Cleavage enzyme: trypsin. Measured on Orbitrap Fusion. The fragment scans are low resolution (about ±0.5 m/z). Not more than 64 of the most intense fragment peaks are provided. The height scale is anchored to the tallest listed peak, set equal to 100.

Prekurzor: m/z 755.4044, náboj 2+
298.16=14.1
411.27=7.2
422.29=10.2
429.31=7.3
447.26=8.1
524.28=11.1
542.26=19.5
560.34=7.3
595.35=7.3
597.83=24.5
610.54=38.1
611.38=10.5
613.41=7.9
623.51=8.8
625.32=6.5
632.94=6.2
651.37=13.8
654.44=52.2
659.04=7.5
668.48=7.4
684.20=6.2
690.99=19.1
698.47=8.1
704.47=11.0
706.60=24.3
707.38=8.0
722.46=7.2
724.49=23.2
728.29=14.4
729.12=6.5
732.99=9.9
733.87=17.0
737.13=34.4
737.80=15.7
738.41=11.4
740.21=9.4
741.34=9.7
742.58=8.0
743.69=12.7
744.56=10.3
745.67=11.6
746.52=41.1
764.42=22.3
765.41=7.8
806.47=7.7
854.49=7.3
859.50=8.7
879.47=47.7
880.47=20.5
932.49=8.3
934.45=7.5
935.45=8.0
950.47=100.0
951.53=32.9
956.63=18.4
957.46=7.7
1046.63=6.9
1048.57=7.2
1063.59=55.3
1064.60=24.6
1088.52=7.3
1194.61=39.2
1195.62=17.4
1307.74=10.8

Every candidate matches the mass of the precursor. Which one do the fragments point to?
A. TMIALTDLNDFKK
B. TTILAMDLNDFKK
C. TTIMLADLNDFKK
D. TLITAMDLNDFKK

Choice C (TTIMLADLNDFKK). Matched ions (b and y): 8 for A, 13 for B, 16 for C and 9 for D.

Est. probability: 99%
Assignments: y3 422.29; y5 651.37; y6 764.42; y7 879.47; y8 950.47; y9 1063.59; y10 1194.61; y10²⁺ 597.83; y11 1307.74; y11²⁺ 654.44; b4 447.26; b5 560.34; b8 859.50; b10 1088.52; y8-H2O 932.49; y9-NH3 1046.63; b3-H2O 298.16; b4-H2O 429.31; b5-H2O 542.26; b6-H2O 613.41; b7-H2O 728.29; parent-H2O²⁺ 746.52; b7-H2O iso1 729.12; y6 iso1 765.41; y7 iso1 880.47; y8 iso1 951.53; y9 iso1 1064.60; y10 iso1 1195.62